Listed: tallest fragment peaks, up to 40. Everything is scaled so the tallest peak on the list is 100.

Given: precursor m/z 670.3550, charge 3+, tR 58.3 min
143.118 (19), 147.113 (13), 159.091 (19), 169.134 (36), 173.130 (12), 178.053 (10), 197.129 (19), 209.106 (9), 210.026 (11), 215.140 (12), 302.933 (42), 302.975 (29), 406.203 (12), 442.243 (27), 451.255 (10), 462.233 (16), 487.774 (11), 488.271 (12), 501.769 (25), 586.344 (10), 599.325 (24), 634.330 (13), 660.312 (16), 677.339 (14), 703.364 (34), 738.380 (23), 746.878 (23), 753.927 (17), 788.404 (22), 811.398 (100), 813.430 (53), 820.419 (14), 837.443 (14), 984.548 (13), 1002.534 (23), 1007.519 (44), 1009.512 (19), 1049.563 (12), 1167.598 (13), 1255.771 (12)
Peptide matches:
- NPRYEKLTPVPDSFFAK - 90%
Molecular formula: C94H141N23O26
Error: +0.7 ppm
Intensity explained: 37%
Bond coverage: 7 of 16
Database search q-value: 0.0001
Taxon: Homo sapiens
Peak annotations: 147.113 [y1], 599.325 [y5], 811.398 [y7], 406.203 [y7++], 1007.519 [y9], 660.312 [b5], 788.404 [b6], 451.255 [b7++], 1002.534 [b8], 501.769 [b8++], 442.243 [b7-H2O++]

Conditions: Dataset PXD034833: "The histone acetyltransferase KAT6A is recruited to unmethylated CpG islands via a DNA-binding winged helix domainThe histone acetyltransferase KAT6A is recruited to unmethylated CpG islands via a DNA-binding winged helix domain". Organism: Homo sapiens. Conditions of this sample: strain: HEK293; material: cells; extract: FLAG immunoprecipitation. Digest: trypsin. Fragment spectra were generated by HCD and measured on Q Exactive HF.